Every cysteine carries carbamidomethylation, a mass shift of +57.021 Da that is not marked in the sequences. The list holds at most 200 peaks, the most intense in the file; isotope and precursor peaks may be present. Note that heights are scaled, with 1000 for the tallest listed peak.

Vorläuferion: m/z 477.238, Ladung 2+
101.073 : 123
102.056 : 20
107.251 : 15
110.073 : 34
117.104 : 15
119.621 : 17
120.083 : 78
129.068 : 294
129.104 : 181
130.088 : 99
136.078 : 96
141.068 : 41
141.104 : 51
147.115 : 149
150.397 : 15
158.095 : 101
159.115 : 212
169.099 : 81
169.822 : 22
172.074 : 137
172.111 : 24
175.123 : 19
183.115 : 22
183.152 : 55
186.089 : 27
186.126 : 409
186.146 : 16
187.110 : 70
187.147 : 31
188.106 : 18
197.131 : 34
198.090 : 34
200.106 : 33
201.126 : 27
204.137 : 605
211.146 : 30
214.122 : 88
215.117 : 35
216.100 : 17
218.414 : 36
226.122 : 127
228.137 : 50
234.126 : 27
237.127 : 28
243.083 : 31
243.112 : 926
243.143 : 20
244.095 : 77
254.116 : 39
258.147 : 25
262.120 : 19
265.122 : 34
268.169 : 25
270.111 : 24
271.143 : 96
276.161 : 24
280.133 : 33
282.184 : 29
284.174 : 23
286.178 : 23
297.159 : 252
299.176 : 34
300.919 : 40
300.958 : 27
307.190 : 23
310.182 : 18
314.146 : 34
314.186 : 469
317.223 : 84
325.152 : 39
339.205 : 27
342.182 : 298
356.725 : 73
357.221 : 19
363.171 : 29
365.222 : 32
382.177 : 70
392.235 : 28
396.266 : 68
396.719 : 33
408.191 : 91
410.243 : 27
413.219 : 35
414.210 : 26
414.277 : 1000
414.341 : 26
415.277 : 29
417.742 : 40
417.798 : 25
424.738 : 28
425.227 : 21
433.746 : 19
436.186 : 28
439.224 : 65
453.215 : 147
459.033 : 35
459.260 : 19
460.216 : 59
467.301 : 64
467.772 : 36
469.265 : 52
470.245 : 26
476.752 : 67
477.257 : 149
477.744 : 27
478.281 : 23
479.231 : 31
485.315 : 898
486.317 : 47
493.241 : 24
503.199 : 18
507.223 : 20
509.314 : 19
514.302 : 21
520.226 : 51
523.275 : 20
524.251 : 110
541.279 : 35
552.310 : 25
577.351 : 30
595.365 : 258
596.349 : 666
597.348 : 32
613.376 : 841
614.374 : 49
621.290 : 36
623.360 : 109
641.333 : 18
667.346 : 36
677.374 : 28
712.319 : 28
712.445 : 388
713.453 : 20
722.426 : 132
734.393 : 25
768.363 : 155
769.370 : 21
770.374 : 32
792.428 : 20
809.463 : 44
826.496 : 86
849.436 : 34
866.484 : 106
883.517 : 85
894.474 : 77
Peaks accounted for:
* 147.12 = y1
* 276.16 = y2
* 439.22 = y3
* 552.31 = y4
* 768.36 = y6
* 186.09 = b2
* 130.09 = y1-NH3
* 258.15 = y2-H2O
* 270.11 = b3-NH3
* 158.10 = a2
* 102.06 = immonium E
* 136.08 = immonium Y
* 769.37 = y6 M+1
Leading candidate: NATDIYEK
Est. probability: 65%
Precursor neutral mass: 952.461 Da

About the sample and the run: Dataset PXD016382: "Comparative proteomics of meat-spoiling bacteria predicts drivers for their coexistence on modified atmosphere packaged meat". Sample conditions: material: bacterial cells; medium: meat simulation medium; time: exponential growth phase. Enzymatic digestion was performed using trypsin. MS instrument: Q Exactive HF-X | fragmentation: HCD.